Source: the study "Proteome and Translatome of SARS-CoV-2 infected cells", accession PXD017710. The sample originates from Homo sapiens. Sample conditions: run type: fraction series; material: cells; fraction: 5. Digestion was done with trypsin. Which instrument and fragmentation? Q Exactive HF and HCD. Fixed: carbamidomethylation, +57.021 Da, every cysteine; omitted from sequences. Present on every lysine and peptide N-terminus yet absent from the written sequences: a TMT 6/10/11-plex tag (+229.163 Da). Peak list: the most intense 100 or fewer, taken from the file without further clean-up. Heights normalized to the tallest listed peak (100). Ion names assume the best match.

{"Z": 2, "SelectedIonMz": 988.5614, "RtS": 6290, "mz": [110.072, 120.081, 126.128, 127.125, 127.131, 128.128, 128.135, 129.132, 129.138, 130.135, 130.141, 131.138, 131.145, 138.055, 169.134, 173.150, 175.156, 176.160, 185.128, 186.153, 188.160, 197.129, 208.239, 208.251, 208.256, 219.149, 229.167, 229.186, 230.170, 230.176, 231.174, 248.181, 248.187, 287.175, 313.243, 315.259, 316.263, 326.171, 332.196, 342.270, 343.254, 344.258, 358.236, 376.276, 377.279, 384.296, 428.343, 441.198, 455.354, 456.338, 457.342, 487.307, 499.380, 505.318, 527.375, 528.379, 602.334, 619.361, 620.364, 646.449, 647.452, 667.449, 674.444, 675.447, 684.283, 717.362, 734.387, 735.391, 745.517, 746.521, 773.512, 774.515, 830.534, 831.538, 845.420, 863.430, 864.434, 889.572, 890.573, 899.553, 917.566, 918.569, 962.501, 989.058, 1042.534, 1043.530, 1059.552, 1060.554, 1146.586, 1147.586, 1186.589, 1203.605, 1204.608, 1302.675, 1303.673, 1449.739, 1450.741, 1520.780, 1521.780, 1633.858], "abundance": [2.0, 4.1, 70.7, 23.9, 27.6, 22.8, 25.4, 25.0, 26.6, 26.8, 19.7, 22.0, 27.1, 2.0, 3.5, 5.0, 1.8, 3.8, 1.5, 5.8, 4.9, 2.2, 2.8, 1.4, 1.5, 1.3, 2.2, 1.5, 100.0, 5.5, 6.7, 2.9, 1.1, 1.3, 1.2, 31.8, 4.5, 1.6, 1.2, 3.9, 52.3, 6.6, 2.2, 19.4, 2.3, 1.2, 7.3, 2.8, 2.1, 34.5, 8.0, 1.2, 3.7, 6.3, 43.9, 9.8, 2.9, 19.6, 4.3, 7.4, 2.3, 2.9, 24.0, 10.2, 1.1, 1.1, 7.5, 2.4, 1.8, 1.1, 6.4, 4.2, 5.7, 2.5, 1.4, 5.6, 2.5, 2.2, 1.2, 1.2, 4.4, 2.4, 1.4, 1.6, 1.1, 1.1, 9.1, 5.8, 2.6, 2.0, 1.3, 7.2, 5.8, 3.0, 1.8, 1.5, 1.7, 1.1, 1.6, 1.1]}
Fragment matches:
376.276,y1
505.318,y2
619.361,y3
734.387,y4
863.430,y5
962.501,y6
1059.552,y7
1146.586,y8
1203.605,y9
1302.675,y10
1449.739,y11
1520.780,y12
1633.858,y13
343.254,b1
456.338,b2
527.375,b3
674.444,b4
773.512,b5
830.534,b6
917.566,b7
487.307,y2-18
602.334,y3-17
717.362,y4-17
845.420,y5-18
1042.534,y7-17
1186.589,y9-17
899.553,b7-18
315.259,a1
428.343,a2
499.380,a3
646.449,a4
745.517,a5
889.572,a7
169.134,int(PV-28)
185.128,int(IA)
197.129,int(PV)
326.171,int(PVE)
332.196,int(IAF)
441.198,int(PVED)
684.283,int(PVEDNE)
120.081,immonium F
230.170,intact tag
126.128,tag reporter
127.125,tag reporter
127.131,tag reporter
128.128,tag reporter
128.135,tag reporter
129.132,tag reporter
129.138,tag reporter
130.135,tag reporter
130.141,tag reporter
131.138,tag reporter
131.145,tag reporter
231.174,intact tag iso1
316.263,a1 iso1
344.258,b1 iso1
377.279,y1 iso1
457.342,b2 iso1
528.379,b3 iso1
620.364,y3 iso1
647.452,a4 iso1
675.447,b4 iso1
735.391,y4 iso1
746.521,a5 iso1
774.515,b5 iso1
831.538,b6 iso1
864.434,y5 iso1
890.573,a7 iso1
918.569,b7 iso1
1043.530,y7-17 iso1
1060.554,y7 iso1
1147.586,y8 iso1
1204.608,y9 iso1
1303.673,y10 iso1
1450.741,y11 iso1
1521.780,y12 iso1
Assignment: IIAFVGSPVEDNEK
Match confidence: confident
Chemical formula: C84[13C]8H148N18[15N]2O27
Monoisotopic mass: 1975.1032 Da
Error: +2.6 ppm
Matched intensity: 93%
Cleavages seen: 13 of 13
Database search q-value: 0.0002
Species: Homo sapiens
Order not shown by the fragments: none